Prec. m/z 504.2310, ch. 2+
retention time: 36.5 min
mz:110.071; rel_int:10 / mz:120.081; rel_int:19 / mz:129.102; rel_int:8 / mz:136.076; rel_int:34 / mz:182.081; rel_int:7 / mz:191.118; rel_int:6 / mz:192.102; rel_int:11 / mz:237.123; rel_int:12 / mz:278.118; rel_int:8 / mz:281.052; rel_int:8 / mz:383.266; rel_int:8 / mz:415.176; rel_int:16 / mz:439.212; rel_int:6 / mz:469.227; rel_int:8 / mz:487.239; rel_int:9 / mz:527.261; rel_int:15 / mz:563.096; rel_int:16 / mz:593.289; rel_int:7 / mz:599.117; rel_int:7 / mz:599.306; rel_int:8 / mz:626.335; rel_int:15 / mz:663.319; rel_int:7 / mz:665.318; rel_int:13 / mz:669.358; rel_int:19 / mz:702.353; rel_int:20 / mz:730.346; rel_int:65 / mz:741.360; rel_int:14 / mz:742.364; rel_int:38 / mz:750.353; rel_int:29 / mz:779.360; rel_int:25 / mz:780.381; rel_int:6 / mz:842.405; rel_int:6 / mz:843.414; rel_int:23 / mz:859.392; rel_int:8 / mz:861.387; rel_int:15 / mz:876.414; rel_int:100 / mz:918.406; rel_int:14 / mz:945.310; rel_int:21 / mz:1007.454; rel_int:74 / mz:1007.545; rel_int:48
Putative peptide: MPNHIHMGA
Assignment confidence: confident, 99%
Molecular formula: C42H66N14O11S2
Theoretical neutral mass: 1006.4477 Da
Precursor error: -0.2 ppm
Explained intensity: 50%
Bond coverage: 7 of 8
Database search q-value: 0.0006
Observed mass: 1006.447 Da
Residues whose order the peaks leave open: H4-I5
Fragment ions:
mz:110.071; rel_int:10; ann:immonium H / mz:120.081; rel_int:19; ann:unassigned / mz:129.102; rel_int:8; ann:unassigned / mz:136.076; rel_int:34; ann:unassigned / mz:182.081; rel_int:7; ann:unassigned / mz:191.118; rel_int:6; ann:unassigned / mz:192.102; rel_int:11; ann:unassigned / mz:237.123; rel_int:12; ann:unassigned / mz:278.118; rel_int:8; ann:y3 / mz:281.052; rel_int:8; ann:unassigned / mz:383.266; rel_int:8; ann:unassigned / mz:415.176; rel_int:16; ann:y4 / mz:439.212; rel_int:6; ann:internal IHMG / mz:469.227; rel_int:8; ann:unassigned / mz:487.239; rel_int:9; ann:unassigned / mz:527.261; rel_int:15; ann:unassigned / mz:563.096; rel_int:16; ann:unassigned / mz:593.289; rel_int:7; ann:b5 / mz:599.117; rel_int:7; ann:unassigned / mz:599.306; rel_int:8; ann:internal PNHIH / mz:626.335; rel_int:15; ann:unassigned / mz:663.319; rel_int:7; ann:unassigned / mz:665.318; rel_int:13; ann:y6 / mz:669.358; rel_int:19; ann:unassigned / mz:702.353; rel_int:20; ann:a6 / mz:730.346; rel_int:65; ann:b6 / mz:741.360; rel_int:14; ann:unassigned / mz:742.364; rel_int:38; ann:unassigned / mz:750.353; rel_int:29; ann:unassigned / mz:779.360; rel_int:25; ann:y7 / mz:780.381; rel_int:6; ann:unassigned / mz:842.405; rel_int:6; ann:unassigned / mz:843.414; rel_int:23; ann:unassigned / mz:859.392; rel_int:8; ann:y8-NH3 / mz:861.387; rel_int:15; ann:b7 / mz:876.414; rel_int:100; ann:y8 / mz:918.406; rel_int:14; ann:b8 / mz:945.310; rel_int:21; ann:unassigned / mz:1007.454; rel_int:74; ann:prec / mz:1007.545; rel_int:48; ann:unassigned

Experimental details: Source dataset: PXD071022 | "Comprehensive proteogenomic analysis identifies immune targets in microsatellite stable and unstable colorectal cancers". Sample origin: Homo sapiens. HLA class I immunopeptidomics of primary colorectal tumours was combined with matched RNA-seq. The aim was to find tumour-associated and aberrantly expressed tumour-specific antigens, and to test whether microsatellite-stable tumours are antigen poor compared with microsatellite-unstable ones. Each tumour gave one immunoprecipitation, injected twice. These peptides were analyzed without prior protease digestion. The instrument in this experiment was Orbitrap Ascend.